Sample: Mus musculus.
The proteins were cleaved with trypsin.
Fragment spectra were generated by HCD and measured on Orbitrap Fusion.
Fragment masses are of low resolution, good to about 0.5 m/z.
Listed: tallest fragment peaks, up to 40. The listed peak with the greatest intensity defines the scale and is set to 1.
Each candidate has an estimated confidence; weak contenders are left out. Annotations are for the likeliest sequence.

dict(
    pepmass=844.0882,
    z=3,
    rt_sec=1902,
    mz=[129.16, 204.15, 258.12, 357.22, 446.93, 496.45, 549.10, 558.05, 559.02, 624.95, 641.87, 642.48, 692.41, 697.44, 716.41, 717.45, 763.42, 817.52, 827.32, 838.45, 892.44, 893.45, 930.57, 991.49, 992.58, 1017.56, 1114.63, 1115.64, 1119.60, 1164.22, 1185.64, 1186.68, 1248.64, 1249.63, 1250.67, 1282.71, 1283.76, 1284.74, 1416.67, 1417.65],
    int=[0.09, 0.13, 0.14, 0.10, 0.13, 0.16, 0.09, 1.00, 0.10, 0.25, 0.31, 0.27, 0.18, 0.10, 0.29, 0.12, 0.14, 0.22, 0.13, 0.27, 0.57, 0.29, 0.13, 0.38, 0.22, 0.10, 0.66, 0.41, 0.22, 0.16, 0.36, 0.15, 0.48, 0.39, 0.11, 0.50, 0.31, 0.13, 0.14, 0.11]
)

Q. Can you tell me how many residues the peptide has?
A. Number of residues: 24.

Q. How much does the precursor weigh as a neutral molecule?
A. 2529.243 Da; that is (m/z − 1.00728) times 3.

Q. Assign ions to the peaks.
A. y2+ at 204.15, y7+ at 716.41, y8+ at 817.52, y9+ at 930.57, y10+ at 1017.56, y11+ at 1114.63, y11++ at 558.05, y12+ at 1185.64, y13+ at 1282.71, y13++ at 641.87, b3+ at 357.22, b6+ at 692.41, b7+ at 763.42, b8+ at 892.44, b8++ at 446.93, b9+ at 991.49, b9++ at 496.45, b10+ at 1119.60, b11+ at 1248.64, b11++ at 624.95, b13+ at 1416.67, b22++ at 1164.22, y14-H2O++ at 697.44, a1+ or y1-H2O+ at 129.16, parent-H2O+++ at 838.45, y7+ iso1 at 717.45, b8+ iso1 at 893.45, b9+ iso1 at 992.58, y11+ iso1 at 1115.64, y12+ iso1 at 1186.68, b11+ iso1 at 1249.63, y13+ iso1 at 1283.76, b13+ iso1 at 1417.65

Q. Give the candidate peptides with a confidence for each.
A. RSIYGDAEVQEPAPSLTPSRGDGK (prob. 99%)

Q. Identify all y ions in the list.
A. y2, y7, y8, y9, y10, y11, y12 and y13.

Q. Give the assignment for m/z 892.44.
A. m/z 892.44 is identified as b8+, representing the first 8 residues (RSIYGDAE), charge 1+.